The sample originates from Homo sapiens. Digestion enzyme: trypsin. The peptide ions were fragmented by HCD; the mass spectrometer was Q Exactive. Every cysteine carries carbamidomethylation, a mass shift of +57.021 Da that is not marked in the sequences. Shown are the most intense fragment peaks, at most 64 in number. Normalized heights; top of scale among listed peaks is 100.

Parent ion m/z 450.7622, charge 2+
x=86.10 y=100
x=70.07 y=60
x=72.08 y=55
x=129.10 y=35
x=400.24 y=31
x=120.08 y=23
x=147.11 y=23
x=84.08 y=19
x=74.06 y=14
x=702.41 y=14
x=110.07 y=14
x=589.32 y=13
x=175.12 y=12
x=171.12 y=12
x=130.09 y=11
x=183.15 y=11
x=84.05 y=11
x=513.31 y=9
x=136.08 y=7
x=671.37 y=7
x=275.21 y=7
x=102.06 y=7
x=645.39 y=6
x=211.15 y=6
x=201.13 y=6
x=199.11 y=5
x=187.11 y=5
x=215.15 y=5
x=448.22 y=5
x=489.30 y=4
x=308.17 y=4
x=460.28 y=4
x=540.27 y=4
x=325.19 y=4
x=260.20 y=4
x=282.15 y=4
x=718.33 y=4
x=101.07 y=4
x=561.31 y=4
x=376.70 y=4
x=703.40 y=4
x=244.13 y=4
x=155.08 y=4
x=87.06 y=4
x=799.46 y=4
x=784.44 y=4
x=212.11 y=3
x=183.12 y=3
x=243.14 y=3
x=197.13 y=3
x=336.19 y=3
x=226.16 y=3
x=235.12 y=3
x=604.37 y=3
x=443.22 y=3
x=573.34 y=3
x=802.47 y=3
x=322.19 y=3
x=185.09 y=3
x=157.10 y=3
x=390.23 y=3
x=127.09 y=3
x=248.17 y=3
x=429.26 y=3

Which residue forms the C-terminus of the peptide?
K (lysine).

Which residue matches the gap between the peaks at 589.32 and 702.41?
The residue mass of leucine or isoleucine (L/I) is 113.08, which matches the gap of 113.09.

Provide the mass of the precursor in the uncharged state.
It comes to 899.510 Da, via (m/z − 1.00728) × 2.

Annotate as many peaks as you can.
m/z 147.11: y(1) +K
m/z 260.20: y(2) +I
m/z 460.28: y(4) +EA
m/z 589.32: y(5) +E
m/z 702.41: y(6) +L
m/z 799.46: y(7) +P
m/z 400.24: y(7)^2
m/z 199.11: b(2) +TP
m/z 129.10: y(1)-18
m/z 130.09: y(1)-17
m/z 74.06: a(1)
m/z 171.12: a(2)
m/z 183.15: int(PL-28)
m/z 211.15: int(PL)
m/z 243.14: int(LE)
m/z 443.22: int(LEEA)
m/z 540.27: int(PLEEA)
m/z 70.07: Imm-P
m/z 84.05: Imm-E-18
m/z 84.08: Imm-K-17
m/z 86.10: Imm-L/I
m/z 102.06: Imm-E

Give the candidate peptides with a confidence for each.
TPLEEAIK
Chance of being right: 99%
Other possibilities: n/a

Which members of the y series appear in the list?
y1, y2, y4, y5, y6 and y7.

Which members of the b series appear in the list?
b2.

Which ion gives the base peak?
At m/z 86.10 the ion is Imm-L/I, which denotes the immonium ion of leucine or isoleucine.

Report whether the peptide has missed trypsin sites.
None were missed.